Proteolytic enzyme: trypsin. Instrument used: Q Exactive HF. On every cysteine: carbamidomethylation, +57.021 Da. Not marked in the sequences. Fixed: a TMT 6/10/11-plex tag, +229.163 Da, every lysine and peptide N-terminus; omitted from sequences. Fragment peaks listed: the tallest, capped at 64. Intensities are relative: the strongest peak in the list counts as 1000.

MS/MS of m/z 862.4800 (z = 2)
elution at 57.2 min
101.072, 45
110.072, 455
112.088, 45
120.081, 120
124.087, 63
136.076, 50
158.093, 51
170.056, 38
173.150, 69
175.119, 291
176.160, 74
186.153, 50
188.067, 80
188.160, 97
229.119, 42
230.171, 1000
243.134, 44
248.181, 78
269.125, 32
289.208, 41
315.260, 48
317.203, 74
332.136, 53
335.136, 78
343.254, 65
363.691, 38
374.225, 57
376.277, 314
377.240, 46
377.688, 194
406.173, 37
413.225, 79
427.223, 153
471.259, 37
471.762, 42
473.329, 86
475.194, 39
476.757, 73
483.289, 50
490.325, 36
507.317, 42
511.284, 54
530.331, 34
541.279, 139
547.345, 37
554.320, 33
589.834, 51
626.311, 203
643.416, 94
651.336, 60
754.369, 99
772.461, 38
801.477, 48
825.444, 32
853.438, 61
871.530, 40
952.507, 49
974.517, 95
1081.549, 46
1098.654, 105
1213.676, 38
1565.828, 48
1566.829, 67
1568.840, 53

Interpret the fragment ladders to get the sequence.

Precursor m/z 862.4800, charge 2+, neutral mass 1722.945 Da.

Start at 19.018 (water plus a proton) and follow the y series from the C-terminus:
y1 175.119: +156.101 = R
y? 530.331: +355.212 = unidentified residues
y? 643.416: +113.085 = L/I
y? 772.461: +129.045 = E
y? 871.530: +99.069 = V
y? 1098.654: +227.124 = a gap that may be A + R, or L/I + N, or Q + V (this step gives no order)
y? 1213.676: +115.022 = D
Whole peptide (MH+) minus the last y ion: 510.28 = unidentified residues

The b series is read from the N-terminus and starts from a proton (1.007):
b1 317.203: +316.196 = S with the terminal +229.16
b2 374.225: +57.022 = G
b3 511.284: +137.059 = H
b4 626.311: +115.027 = D
b5 754.369: +128.058 = Q
b6 853.438: +99.069 = V
b7 952.507: +99.069 = V
b8 1081.549: +129.042 = E

That gives SGHDQVVEL{355.212}R; these steps do not settle the rest. Any L could be I.

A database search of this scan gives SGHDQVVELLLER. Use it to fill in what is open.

LLE weighs 355.211, for the gap of 355.212.
The whole peptide comes to 1722.947 Da, against 1722.945 measured.

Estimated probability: 90%
Fragment matches:
| m/z | ion |
|---|---|
| 101.072 | imm. Q |
| 110.072 | imm. H |
| 112.088 | imm. R-NH3 |
| 158.093 | y1-NH3 |
| 175.119 | y1 |
| 230.171 | intact tag |
| 289.208 | a1 |
| 317.203 | b1 |
| 374.225 | b2 |
| 427.223 | b6^2+ |
| 476.757 | b7^2+ |
| 483.289 | a3 |
| 511.284 | b3 |
| 530.331 | y4 |
| 541.279 | b8^2+ |
| 626.311 | b4 |
| 643.416 | y5 |
| 754.369 | b5 |
| 772.461 | y6 |
| 825.444 | a6 |
| 853.438 | b6 |
| 871.530 | y7 |
| 952.507 | b7 |
| 1081.549 | b8 |
| 1098.654 | y9 |
| 1213.676 | y10 |